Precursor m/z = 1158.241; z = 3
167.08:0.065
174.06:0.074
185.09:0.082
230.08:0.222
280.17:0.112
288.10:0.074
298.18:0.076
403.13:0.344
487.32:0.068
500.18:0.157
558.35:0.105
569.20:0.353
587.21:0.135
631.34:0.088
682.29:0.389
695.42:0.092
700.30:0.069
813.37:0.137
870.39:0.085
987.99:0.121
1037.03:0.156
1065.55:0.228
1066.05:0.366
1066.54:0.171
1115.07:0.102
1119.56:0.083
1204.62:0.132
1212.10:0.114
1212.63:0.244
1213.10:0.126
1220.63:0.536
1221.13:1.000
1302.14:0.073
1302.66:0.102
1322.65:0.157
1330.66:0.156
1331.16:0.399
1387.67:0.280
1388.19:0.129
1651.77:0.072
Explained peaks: 1221.13 -> y(22)²⁺ M+1; 1220.63 -> y(22)²⁺; 1331.16 -> y(24)²⁺ M+1; 682.29 -> b(6)-H2O; 1066.05 -> y(19)²⁺ M+1; 569.20 -> b(5)-H2O; 403.13 -> b(3); 1065.55 -> y(19)²⁺; 230.08 -> int ND; 500.18 -> b(4); 1037.03 -> y(18)²⁺; 1330.66 -> y(24)²⁺; 813.37 -> b(7); 587.21 -> b(5); 1212.10 -> y(22)-NH3²⁺; 280.17 -> int PSL-H2O; 558.35 -> y(6); 1115.07 -> y(20)²⁺; 695.42 -> y(7); 631.34 -> int PSLLGY; 870.39 -> b(8); 185.09 -> int PS; 298.18 -> int PSL; 174.06 -> b(1); 288.10 -> b(2); 1302.14 -> y(23)²⁺; 700.30 -> b(6); 487.32 -> y(5); 167.08 -> int PS-H2O
Top candidate: (+42.01)-MNDPSLLGYPNVGPQQQQQQQQQQHAGLLGK (very strong, 99%)
Modifications: acetylation on the N-terminus | Theoretical neutral mass: 3471.6953 Da | Explained intensity: 78% | Cleavages seen: 15 of 30 | Precursor neutral mass: 3471.701 Da | Residues whose order the peaks leave open: P10-N11, P14-Q24, G27-K31

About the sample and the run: Digested with trypsin. Precursor fragmentation: HCD.